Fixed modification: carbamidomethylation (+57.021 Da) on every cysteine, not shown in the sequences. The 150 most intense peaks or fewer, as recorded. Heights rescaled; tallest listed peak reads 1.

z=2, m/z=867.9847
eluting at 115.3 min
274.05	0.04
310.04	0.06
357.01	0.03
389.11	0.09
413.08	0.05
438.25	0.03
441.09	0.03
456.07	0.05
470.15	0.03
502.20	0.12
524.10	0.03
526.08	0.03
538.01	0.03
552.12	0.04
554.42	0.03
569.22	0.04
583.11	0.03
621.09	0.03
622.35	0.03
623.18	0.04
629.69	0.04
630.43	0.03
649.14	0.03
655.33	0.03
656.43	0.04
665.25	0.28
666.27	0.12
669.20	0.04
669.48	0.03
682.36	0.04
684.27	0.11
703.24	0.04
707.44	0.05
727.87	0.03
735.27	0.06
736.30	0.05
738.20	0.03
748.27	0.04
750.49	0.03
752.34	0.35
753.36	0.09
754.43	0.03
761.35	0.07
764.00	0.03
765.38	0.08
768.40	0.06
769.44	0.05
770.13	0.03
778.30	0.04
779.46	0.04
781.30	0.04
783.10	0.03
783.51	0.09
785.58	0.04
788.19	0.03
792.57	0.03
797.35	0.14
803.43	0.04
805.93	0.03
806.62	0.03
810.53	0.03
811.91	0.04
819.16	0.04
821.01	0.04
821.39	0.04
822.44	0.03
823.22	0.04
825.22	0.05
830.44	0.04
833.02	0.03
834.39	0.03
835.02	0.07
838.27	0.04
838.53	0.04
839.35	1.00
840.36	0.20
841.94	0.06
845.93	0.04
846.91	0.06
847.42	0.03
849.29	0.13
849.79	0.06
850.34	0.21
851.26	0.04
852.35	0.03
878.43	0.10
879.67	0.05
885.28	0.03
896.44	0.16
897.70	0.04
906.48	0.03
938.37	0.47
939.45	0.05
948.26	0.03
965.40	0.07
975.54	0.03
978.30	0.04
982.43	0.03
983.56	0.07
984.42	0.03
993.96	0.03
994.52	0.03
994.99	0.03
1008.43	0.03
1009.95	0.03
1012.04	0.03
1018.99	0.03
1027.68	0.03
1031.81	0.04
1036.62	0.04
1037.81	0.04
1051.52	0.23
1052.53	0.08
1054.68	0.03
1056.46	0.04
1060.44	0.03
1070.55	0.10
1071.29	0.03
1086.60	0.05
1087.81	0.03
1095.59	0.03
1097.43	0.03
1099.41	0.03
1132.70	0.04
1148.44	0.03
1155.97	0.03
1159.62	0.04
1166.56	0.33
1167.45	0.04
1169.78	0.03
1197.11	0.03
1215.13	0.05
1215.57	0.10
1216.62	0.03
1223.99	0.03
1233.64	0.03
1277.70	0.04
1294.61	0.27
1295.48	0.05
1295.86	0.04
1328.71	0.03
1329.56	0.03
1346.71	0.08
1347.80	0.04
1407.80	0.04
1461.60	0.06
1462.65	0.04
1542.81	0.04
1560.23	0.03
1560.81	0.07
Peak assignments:
274.05	y2+
389.11	y3+
502.20	y4+
569.22	b5+
656.43	a6+
665.25	y5+
684.27	b6+
735.27	y6-NH3+
752.34	y6+
753.36	y6+ M+1
779.46	b7-H2O+
797.35	b7+
821.39	y7-H2O+
839.35	y7+
840.36	y7+ M+1
878.43	b8-H2O+
896.44	b8+
938.37	y8+
939.45	y8+ M+1
983.56	b9+
984.42	b9+ M+1
1051.52	y9+
1070.55	b10+
1166.56	y10+
1167.45	y10+ M+1
1215.57	b11-H2O+
1233.64	b11+
1294.61	y11+
1295.48	y11+ M+1
1328.71	b12-H2O+
1329.56	b12-H2O+ M+1
1346.71	b12+
1347.80	b12+ M+1
1542.81	b14-H2O+
1560.81	b14+
Interpretation: LTLIQDLVSSYIDVR
Match confidence: 0.99
Alternative assignments: none close
Calculated mass: 1733.9564 Da | Matched intensity: 51% | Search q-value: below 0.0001 | Measured neutral mass: 1733.955 Da | Stretches of unproven order: L1-I4

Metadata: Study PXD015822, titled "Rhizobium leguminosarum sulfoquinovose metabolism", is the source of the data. Biological source: Rhizobium cf. leguminosarum. Sample conditions: material: whole cell lysate; treatment: sulfoquinovose. enzyme=trypsin. Acquisition details: instrument LTQ Orbitrap Elite, fragmentation CID. Expect fragment mass errors of up to 0.5 m/z.